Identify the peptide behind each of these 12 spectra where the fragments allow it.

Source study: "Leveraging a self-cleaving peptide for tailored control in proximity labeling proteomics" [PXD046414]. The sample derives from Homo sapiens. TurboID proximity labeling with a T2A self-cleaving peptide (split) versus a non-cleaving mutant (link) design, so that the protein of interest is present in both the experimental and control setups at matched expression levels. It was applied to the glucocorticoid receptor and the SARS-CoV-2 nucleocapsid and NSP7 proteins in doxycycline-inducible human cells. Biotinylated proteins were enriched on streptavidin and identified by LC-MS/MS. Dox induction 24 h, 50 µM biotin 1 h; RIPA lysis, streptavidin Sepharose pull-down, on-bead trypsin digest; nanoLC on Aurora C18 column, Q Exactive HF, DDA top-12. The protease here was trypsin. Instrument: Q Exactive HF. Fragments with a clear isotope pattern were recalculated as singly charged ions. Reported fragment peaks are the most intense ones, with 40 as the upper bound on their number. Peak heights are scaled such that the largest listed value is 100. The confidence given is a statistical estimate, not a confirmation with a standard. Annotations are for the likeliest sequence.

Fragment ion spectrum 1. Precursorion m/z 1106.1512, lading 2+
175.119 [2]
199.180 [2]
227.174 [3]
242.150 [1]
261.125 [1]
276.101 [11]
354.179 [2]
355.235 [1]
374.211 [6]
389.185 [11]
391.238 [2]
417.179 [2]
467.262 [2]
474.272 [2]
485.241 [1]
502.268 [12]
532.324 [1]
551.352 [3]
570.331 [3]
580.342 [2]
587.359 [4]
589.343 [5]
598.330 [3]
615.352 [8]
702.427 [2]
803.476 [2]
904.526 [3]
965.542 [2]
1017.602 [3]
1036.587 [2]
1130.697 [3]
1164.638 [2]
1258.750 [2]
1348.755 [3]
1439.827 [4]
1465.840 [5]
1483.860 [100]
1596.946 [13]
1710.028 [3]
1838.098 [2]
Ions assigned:
ion	m/z
y13	1483.860
y14	1596.946
b4	502.268
int IM(+15.99)Q	389.185
int M(+15.99)Q	276.101
b5	615.352
b3	374.211
y13-H2O	1465.840
y5	589.343
a5	587.359
y8	904.526
y9	1017.602
b2	227.174
b5-NH3	598.330
y10	1130.697
b5-CH4SO	551.352
y15	1710.028
y11	1258.750
int PQQ	354.179
y1	175.119
a4	474.272
y6	702.427
y7	803.476
int IPQQ	467.262
a2	199.180
int PQQLL	580.342
y16	1838.098
b4-NH3	485.241
int QLI	355.235
int IM(+15.99)	261.125
y4	532.324
int QL	242.150
Top candidate: LIM(+15.99)QLIPQQLLTTLGPLFR
Probability: 99%
Modifications: oxidation on M3
Chemical formula: C103H175N25O26S
Share of listed intensity explained: 92%
Backbone bonds with an ion: 14 of 18
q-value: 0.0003
Order not fixed by the main ion series: P7-Q8, P16-F18

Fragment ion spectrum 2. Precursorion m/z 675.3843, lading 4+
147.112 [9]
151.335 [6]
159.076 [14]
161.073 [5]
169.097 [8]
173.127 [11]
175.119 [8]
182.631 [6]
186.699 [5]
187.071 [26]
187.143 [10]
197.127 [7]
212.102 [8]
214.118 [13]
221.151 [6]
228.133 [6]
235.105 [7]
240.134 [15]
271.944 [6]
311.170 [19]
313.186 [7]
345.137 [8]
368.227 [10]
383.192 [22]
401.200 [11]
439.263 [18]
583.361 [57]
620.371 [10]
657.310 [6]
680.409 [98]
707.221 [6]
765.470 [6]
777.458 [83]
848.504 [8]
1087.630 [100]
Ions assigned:
ion	m/z
y11	1087.630
y6	680.409
y7	777.458
y5	583.361
b2	187.071
b4-H2O	383.192
int PAAA	311.170
int PAA	240.134
a2	159.076
int AAA	214.118
b4	401.200
y3-NH3	368.227
int PA	169.097
y8	848.504
y1	175.119
int VAAA	313.186
int QV	228.133
Top candidate: DALTLSLSEQVAAALKPAAAPPPTPLR
Probability: 90%
Modifications: none
Chemical formula: C121H204N32O37
Share of listed intensity explained: 78%
Backbone bonds with an ion: 8 of 26
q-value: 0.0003
Order not fixed by the main ion series: D1-A2, L3-T4, L5-K16, P17-A19, P23-L26

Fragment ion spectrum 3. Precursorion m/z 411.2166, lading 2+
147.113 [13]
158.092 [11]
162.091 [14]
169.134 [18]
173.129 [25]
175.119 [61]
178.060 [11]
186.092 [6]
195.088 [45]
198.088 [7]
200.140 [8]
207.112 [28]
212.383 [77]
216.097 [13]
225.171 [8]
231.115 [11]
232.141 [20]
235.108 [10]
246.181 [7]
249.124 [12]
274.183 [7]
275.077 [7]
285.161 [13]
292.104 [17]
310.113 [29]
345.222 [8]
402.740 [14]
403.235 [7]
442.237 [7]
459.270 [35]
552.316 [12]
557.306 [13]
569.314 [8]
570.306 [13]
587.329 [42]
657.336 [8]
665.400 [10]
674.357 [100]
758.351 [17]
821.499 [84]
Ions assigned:
ion	m/z
y6	674.357
y1	175.119
y5	587.329
y4	459.270
a2	207.112
y2	232.141
y5-NH3	570.306
y1-NH3	158.092
b2	235.108
y3	345.222
y6-NH3	657.336
y4-NH3	442.237
Top candidate: FSQNIGR
Probability: 99%
Modifications: none
Chemical formula: C35H56N12O11
Share of listed intensity explained: 40%
Backbone bonds with an ion: 6 of 6
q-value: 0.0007
Order not fixed by the main ion series: none

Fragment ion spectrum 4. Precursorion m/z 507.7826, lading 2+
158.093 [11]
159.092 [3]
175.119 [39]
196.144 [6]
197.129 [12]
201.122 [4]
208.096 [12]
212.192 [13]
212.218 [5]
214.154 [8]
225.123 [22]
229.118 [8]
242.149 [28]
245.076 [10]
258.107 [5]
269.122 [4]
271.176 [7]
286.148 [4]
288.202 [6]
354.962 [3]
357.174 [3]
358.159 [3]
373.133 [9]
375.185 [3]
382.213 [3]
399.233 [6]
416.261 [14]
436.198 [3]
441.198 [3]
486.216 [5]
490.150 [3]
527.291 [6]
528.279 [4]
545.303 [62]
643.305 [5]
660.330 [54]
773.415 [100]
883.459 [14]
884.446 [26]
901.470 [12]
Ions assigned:
ion	m/z
y6	773.415
y4	545.303
y5	660.330
y1	175.119
b2	242.149
y7-NH3	884.446
b2-NH3	225.123
y3	416.261
y7-H2O	883.459
y7	901.470
y1-NH3	158.093
int DE	245.076
int DEQ	373.133
int ID	229.118
a2	214.154
y2-NH3	271.176
y4-H2O	527.291
y2	288.202
y3-NH3	399.233
int EQ	258.107
int QIDE	486.216
y5-NH3	643.305
y4-NH3	528.279
int ID-CO	201.122
int QID	357.174
int IDE	358.159
Top candidate: LQIDEQLR
Probability: 99%
Modifications: none
Chemical formula: C43H75N13O15
Share of listed intensity explained: 86%
Backbone bonds with an ion: 7 of 7
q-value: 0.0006
Order not fixed by the main ion series: none

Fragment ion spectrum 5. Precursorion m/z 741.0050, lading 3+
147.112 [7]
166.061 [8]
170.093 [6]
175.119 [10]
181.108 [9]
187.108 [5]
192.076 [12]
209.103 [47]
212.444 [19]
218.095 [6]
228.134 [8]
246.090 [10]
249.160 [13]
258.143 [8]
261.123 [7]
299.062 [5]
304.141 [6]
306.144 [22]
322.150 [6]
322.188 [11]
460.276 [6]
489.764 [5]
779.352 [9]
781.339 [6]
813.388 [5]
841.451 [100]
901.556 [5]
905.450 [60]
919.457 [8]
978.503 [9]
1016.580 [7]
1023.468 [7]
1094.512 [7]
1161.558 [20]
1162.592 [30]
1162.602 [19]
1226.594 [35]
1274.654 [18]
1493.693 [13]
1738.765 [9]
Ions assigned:
ion	m/z
y8-CH4SO	841.451
y8	905.450
y11	1226.594
y11-CH4SO	1162.592
b3	306.144
y14-CH4SO	1493.693
y1	175.119
y14^2	779.352
int PSH-H2O	304.141
int PSH	322.150
Top candidate: AAYLNMSEDPSHPSM(+15.99)ALNTR
Probability: 90%
Modifications: oxidation on M15
Chemical formula: C92H145N27O33S2
Share of listed intensity explained: 48%
Backbone bonds with an ion: 5 of 19
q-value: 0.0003
Order not fixed by the main ion series: A1-Y3, L4-M6, S7-D9, P10-H12, P13-T19

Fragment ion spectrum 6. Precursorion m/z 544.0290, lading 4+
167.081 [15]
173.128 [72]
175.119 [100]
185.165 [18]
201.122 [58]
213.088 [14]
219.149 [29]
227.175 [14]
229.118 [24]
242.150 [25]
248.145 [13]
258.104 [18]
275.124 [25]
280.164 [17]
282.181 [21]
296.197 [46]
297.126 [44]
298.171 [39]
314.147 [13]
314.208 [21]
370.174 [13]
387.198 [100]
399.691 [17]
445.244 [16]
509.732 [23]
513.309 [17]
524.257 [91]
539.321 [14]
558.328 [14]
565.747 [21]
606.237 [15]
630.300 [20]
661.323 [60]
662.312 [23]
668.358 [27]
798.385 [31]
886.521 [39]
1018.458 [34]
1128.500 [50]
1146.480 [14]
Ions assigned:
ion	m/z
y3	387.198
y1	175.119
y4	524.257
int SL-CO	173.128
int SL	201.122
y9-H2O	1128.500
int SLL-H2O	296.197
y8	1018.458
int PSLLQE	668.358
int LQ	242.150
int HH	275.124
int EV	229.118
y8^2	509.732
int SLL	314.208
y10^2	630.300
y6^2	399.691
b4	445.244
b5	558.328
int PD	213.088
int LL	227.175
int PSLLQ	539.321
b3-H2O	314.147
y3-NH3	370.174
Top candidate: FPSLLQEVLQGYHHHPDR
Probability: 99%
Modifications: none
Chemical formula: C99H145N29O27
Share of listed intensity explained: 66%
Backbone bonds with an ion: 8 of 17
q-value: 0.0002
Order not fixed by the main ion series: F1-L4, Q6-V8, L9-Q10, G11-Y12, P16-D17

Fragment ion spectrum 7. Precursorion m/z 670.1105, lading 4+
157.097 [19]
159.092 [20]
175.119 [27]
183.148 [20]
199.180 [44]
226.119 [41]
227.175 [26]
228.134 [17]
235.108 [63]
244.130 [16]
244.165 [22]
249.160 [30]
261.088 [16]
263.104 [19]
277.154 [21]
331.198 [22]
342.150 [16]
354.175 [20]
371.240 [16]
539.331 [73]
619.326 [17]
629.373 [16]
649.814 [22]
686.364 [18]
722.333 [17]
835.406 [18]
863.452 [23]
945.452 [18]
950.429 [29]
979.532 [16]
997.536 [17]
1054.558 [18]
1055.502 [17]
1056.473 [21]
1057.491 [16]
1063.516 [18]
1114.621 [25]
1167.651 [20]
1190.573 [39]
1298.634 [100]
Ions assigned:
ion	m/z
y11	1298.634
b3-H2O	226.119
y3	331.198
y2	244.165
y11^2	649.814
int PQQ	354.175
b2	157.097
y8	945.452
y6	686.364
y9-H2O	1055.502
b3	244.130
Top candidate: VGSLIFHTIGQLLPQQMQAFHSPK
Probability: 90%
Modifications: none
Chemical formula: C123H193N33O32S
Share of listed intensity explained: 30%
Backbone bonds with an ion: 7 of 23
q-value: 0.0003
Order not fixed by the main ion series: V1-G2, L4-L13, P14-Q16, M17-Q18, A19-H21, P23-K24

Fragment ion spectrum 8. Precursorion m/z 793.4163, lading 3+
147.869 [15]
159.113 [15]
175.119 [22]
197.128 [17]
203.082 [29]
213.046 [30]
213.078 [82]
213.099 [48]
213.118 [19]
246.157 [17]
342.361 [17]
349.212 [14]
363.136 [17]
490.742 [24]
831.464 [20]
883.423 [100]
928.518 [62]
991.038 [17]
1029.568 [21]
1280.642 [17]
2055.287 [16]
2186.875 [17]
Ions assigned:
ion	m/z
y8	928.518
y9	1029.568
y7	831.464
Top candidate: NSVERPAEPVAGAATPSLVEQQK
Probability: 60%

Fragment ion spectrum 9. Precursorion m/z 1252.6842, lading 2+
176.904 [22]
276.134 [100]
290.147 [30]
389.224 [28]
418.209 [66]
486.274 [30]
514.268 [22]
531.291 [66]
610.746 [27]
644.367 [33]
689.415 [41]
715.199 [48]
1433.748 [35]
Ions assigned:
ion	m/z
int FQ	276.134
b5	531.291
b4	418.209
y7	689.415
y14	1433.748
b6	644.367
b3	290.147
b5-NH3	514.268
Top candidate: AAFQIISQVISEATEQVLATTVGK
Probability: 90%
Modifications: none
Chemical formula: C111H186N28O37
Share of listed intensity explained: 72%
Backbone bonds with an ion: 6 of 23
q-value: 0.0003
Order not fixed by the main ion series: A1-F3, S7-I10, S11-V17, L18-K24

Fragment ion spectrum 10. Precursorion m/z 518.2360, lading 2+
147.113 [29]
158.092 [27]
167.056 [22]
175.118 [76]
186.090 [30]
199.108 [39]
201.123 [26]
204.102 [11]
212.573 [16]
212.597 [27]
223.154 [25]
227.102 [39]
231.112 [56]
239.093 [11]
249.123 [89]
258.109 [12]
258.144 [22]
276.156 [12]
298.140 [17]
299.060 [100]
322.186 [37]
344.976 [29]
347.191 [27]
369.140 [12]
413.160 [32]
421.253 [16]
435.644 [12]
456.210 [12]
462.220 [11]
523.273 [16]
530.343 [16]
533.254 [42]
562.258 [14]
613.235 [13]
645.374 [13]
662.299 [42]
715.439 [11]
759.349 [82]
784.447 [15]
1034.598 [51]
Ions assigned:
ion	m/z
a2	249.123
y7	759.349
y5	533.254
y6	662.299
y1	147.113
y3	347.191
y2-H2O	258.144
int PEA	298.140
int ADA	258.109
y2	276.156
y4	462.220
Top candidate: EFPEADAEK
Probability: 99%
Modifications: none
Chemical formula: C45H66N10O18
Share of listed intensity explained: 32%
Backbone bonds with an ion: 7 of 8
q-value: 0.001
Order not fixed by the main ion series: E1-F2

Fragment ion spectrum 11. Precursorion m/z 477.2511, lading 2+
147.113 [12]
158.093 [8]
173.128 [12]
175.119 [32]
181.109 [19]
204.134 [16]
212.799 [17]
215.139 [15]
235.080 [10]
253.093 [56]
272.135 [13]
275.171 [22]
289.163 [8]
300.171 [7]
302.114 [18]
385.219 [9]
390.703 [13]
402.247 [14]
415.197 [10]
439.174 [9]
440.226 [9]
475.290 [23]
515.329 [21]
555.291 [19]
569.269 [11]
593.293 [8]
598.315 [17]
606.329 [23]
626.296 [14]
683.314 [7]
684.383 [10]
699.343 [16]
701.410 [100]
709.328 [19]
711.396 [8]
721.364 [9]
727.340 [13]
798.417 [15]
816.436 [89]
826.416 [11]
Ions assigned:
ion	m/z
y5	701.410
y6	816.436
b2	253.093
y1	175.119
y4	515.329
int DW	302.114
y3	402.247
y2-NH3	272.135
int DWI	415.197
b2-H2O	235.080
y5-NH3	684.383
y3-NH3	385.219
b3	439.174
y2	289.163
y1-NH3	158.093
int WI	300.171
Top candidate: HDWIINR
Probability: 99%
Modifications: none
Chemical formula: C43H64N14O11
Share of listed intensity explained: 54%
Backbone bonds with an ion: 6 of 6
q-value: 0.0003
Order not fixed by the main ion series: none

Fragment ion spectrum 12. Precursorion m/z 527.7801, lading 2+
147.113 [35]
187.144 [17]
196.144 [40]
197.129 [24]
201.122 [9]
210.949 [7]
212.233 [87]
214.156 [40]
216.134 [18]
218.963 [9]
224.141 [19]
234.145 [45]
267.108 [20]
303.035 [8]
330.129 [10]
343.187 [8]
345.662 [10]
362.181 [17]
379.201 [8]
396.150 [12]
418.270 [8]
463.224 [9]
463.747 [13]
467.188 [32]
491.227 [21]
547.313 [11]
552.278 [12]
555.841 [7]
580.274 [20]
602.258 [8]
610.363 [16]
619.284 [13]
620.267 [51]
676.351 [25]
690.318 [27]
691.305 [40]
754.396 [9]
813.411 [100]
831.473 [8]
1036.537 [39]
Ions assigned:
ion	m/z
y7	813.411
b5-NH3	620.267
y2	234.145
a2	214.156
b6-NH3	691.305
y1	147.113
int HEEA	467.188
b6-H2O	690.318
y6	676.351
b4-NH3	491.227
int HE	267.108
b2-H2O	224.141
y2-H2O	216.134
b3-NH3	362.181
b5-H2O	619.284
y8^2	463.747
int HEE	396.150
y5	547.313
b6-H2O^2	345.662
int EEA	330.129
y4-NH3^2	201.122
y4	418.270
b3	379.201
Top candidate: QIHEEALSK
Probability: 99%
Modifications: none
Chemical formula: C45H75N13O16
Share of listed intensity explained: 64%
Backbone bonds with an ion: 7 of 8
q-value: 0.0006
Order not fixed by the main ion series: A6-L7